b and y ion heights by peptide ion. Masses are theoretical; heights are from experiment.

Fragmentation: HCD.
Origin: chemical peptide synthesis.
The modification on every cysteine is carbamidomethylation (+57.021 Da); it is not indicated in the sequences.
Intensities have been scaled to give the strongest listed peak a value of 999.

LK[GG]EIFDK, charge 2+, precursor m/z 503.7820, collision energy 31
147.113	500	y1
262.140	370	y2
356.229	180	b2
409.208	490	y3
447.240	210	y6++
485.272	320	b3
522.292	270	y4
598.356	120	b4
651.335	999	y5
745.424	70	b5
860.451	80	b6
893.473	949	y6

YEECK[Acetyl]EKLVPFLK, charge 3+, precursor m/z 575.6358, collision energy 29
147.113	240	y1
252.663	20	y4++
260.197	200	y2
293.113	390	b2
407.265	60	y3
504.318	599	y4
572.360	70	y9++
603.386	80	y5
652.376	270	y10++
716.471	70	y6
716.897	999	y11++
781.418	679	y12++
844.565	20	y7
973.608	30	y8
1122.514	30	b8
1143.714	20	y9

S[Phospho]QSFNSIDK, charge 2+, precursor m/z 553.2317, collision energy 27
147.113	400	y1
262.140	619	y2
296.064	180	b2
375.224	110	y3
383.096	70	b3
462.256	270	y4
576.299	480	y5
723.367	739	y6
810.399	999	y7

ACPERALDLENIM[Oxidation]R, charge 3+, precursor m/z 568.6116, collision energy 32
175.119	31	y1
232.075	204	b2
322.154	31	y2
549.281	61	y4
623.832	31	y10++
678.324	51	y5
688.354	20	y11++
736.880	999	y12++
791.408	51	y6
906.435	20	y7
913.420	41	b8

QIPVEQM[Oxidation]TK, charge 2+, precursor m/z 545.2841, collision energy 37
147.113	94	y1
242.150	302	b2
248.160	113	y2
395.196	302	y3
424.713	584	y7++
523.254	207	y4
652.297	754	y5
751.365	452	y6
848.418	999	y7

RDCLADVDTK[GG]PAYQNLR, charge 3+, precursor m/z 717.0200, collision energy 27
175.119	10	y1
402.246	10	y3
431.233	230	y7++
523.732	10	b9++
530.305	30	y4
545.250	30	b4
552.301	70	y8++
602.825	20	y9++
616.287	60	b5
644.801	60	b10++
660.339	10	y10++
693.368	90	y5
731.314	160	b6
764.405	60	y6
830.383	110	b7
861.458	999	y7
945.409	190	b8
1046.457	120	b9
1103.596	30	y8
1204.643	10	y9
1288.595	80	b10
1319.670	10	y10

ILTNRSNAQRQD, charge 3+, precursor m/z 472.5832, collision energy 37
227.175	50	b2
262.103	30	y2
418.204	30	y3
487.742	20	y8++
544.763	90	y9++
546.263	40	y4
595.287	999	y10++
617.300	50	y5
651.829	589	y11++
731.343	40	y6
818.375	90	y7

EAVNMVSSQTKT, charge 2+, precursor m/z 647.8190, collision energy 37
120.066	60	y1
201.087	999	b2
248.160	330	y2
300.155	210	b3
349.208	250	y3
414.198	110	b4
477.267	80	y4
545.239	80	b5
564.299	280	y5
651.331	689	y6
750.399	559	y7
881.440	240	y8
995.483	340	y9
1094.551	80	y10